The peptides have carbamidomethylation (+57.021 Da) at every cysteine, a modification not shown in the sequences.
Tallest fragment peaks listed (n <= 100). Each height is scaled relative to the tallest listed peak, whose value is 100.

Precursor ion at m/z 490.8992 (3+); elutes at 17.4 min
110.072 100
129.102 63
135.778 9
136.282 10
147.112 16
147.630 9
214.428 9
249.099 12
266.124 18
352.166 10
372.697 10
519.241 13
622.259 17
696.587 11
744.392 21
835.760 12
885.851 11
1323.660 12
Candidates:
1. HQDTASSPKDQEK, fairly high
Modifications: none; Share of listed intensity explained: 74%; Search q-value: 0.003; Species: Homo sapiens; Measured neutral mass: 1469.676 Da; Order taken from the database: H1-Q2, D3-S7, P8-K9, D10-E12
Fragment matches:
110.072: immonium H
129.102: y1-H2O
744.392: y6
266.124: b2
622.259: b6-H2O
147.112: y1
519.241: y4
249.099: b2-NH3
372.697: y6 2+

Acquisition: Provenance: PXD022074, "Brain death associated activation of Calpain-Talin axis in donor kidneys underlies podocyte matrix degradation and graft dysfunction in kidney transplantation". Sample source (organism): Homo sapiens. Cleaved with trypsin. Spectrometer: Q Exactive HF.